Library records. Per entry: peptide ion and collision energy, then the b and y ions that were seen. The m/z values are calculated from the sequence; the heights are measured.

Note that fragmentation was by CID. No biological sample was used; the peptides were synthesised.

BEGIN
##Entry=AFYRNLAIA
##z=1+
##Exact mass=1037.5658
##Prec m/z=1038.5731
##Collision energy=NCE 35
Mass	height	label
382.176	2	b3+
538.277	26	b4+
652.320	17	b5+
657.404	4	y6+
765.404	8	b6+
820.468	16	y7+
836.441	47	b7+
949.525	100	b8+
967.536	76	y8+
END

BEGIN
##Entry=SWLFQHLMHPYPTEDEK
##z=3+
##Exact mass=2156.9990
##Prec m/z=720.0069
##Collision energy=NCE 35
Mass	height	label
274.119	15	b2+
276.155	10	y2+
387.203	7	b3+
391.182	3	y3+
489.724	11	y8++
520.225	1	y4+
534.271	2	b4+
558.254	8	y9++
590.790	18	b9++
623.774	4	y10++
639.316	5	b10++
662.330	1	b5+
680.316	11	y11++
748.846	18	y12++
799.389	3	b6+
812.875	13	y13++
881.389	3	y7+
884.419	4	b14++
886.409	73	y14++
912.473	4	b7+
941.933	97	b15++
942.951	100	y15++
978.441	21	y8+
1006.454	14	b16++
1043.513	7	b8+
1115.500	3	y9+
1180.572	12	b9+
1440.688	2	b11+
1496.684	2	y12+
END

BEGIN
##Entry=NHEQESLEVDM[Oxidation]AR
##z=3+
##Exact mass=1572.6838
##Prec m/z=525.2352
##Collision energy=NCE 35
Mass	height	label
175.119	3	y1+
246.156	8	y2+
254.613	2	y4++
304.147	23	y5++
363.146	6	b6++
368.668	14	y6++
393.191	10	y3+
419.688	26	b7++
425.210	10	y7++
468.726	5	y8++
484.209	100	b8++
508.218	79	y4+
509.210	19	b4+
533.744	19	b9++
591.257	5	b10++
607.287	74	y5+
638.253	8	b5+
664.775	11	b11++
700.293	13	b12++
725.285	18	b6+
736.329	51	y6+
838.369	20	b7+
849.413	3	y7+
967.412	28	b8+
END

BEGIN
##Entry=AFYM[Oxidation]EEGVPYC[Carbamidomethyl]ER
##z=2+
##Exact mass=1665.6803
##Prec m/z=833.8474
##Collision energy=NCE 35
Mass	height	label
464.192	3	y3+
627.255	1	y4+
658.254	2	b5+
724.308	100	y5+
787.297	5	b6+
823.377	3	y6+
844.318	2	b7+
880.398	12	y7+
943.387	51	b8+
1009.441	4	y8+
1138.483	3	y9+
1203.503	2	b10+
1285.519	1	y10+
END

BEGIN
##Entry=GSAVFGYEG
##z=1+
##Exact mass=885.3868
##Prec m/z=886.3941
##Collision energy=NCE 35
Mass	height	label
368.145	3	y3+
425.167	2	y4+
462.235	8	b5+
519.256	5	b6+
572.235	27	y5+
671.304	7	y6+
682.320	47	b7+
742.341	3	y7+
811.362	100	b8+
829.373	2	y8+
END

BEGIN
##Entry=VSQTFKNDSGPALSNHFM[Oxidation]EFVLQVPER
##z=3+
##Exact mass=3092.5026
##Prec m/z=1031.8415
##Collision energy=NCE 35
Mass	height	label
401.214	62	y3+
416.214	6	b4+
500.283	31	y4+
563.282	12	b5+
628.341	38	y5+
673.341	6	b13++
691.377	12	b6+
741.425	75	y6+
773.878	6	b15++
774.387	25	y12++
805.420	19	b7+
831.409	19	y13++
840.494	31	y7+
842.408	38	b16++
874.925	12	y14++
915.942	38	b17++
920.447	100	b8+
931.467	25	y15++
966.985	12	y16++
987.562	50	y8+
989.460	31	b18++
1007.479	31	b9+
1015.512	50	y17++
1064.501	6	b10+
1087.539	88	y19++
1116.605	25	y9+
1127.515	19	b20++
1145.052	12	y20++
1161.553	12	b11+
1177.050	12	b21++
1202.073	25	y21++
1232.591	12	b12+
1233.592	38	b22++
1263.640	25	y10+
1266.121	31	y22++
1297.621	25	b23++
1339.655	50	y23++
1345.675	12	b13+
1347.155	44	b24++
1410.709	25	y11+
1432.707	6	b14+
1546.750	12	b15+
1547.767	25	y12+
END

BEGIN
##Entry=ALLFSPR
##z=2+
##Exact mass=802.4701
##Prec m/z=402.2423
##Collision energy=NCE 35
Mass	height	label
185.128	42	b2+
253.640	10	y4++
272.172	3	y2+
298.213	33	b3+
310.182	44	y5++
359.204	25	y3+
366.724	3	y6++
445.281	12	b4+
506.272	73	y4+
532.313	2	b5+
619.356	100	y5+
END